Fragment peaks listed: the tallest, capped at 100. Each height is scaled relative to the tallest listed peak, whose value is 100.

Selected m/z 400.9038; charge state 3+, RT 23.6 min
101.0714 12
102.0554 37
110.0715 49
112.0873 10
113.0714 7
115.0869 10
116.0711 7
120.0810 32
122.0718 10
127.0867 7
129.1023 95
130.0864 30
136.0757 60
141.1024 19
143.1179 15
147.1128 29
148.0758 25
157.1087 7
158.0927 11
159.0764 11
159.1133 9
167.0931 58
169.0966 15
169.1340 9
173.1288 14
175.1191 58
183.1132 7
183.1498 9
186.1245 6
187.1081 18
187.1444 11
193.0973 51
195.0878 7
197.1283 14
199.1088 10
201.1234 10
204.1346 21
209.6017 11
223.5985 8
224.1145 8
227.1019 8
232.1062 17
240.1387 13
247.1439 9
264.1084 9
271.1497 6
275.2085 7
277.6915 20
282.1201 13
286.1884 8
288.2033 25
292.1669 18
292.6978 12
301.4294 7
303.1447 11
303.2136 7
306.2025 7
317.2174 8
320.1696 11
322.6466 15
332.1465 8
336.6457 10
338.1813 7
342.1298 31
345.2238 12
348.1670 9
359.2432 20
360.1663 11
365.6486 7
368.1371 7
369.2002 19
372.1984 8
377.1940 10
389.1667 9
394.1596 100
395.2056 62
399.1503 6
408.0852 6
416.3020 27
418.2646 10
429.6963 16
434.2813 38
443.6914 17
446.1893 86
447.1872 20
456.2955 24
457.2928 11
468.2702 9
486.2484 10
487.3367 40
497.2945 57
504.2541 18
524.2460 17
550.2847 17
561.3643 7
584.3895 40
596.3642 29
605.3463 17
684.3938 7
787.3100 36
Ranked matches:
- H(cam)SLPLVGHRK (moderate, 65%)
- (cam)-HSLPLVGHRK (very weak, 20%)
Positional isomers that this scan does not fully resolve.
Source protein: Protein disulfide-isomerase (PDIA4, F6WGL8); Taxon: Equus caballus; Precursor neutral mass: 1199.690 Da
Explained peaks for the first candidate:
| m/z | ion |
|---|---|
| 147.1128 | y1 |
| 303.2136 | y2 |
| 497.2945 | y4 |
| 596.3642 | y5 |
| 282.1201 | b2 |
| 395.2056 | b3 |
| 605.3463 | b5 |
| 129.1023 | y1-H2O |
| 130.0864 | y1-NH3 |
| 286.1884 | y2-NH3 |
| 264.1084 | b2-H2O |
| 377.1940 | b3-H2O |
| 167.0931 | a1 |
| 110.0715 | immonium H |
| 112.0873 | immonium R-NH3 |

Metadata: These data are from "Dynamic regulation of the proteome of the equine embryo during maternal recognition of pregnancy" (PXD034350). The sample analysed here came from Equus caballus. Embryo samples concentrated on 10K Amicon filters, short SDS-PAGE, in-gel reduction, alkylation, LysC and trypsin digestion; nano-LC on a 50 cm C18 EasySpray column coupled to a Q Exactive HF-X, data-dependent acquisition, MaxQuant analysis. Recorded for this sample: material: embryo (conceptus). The peptides come from proteins digested with trypsin. These are HCD spectra.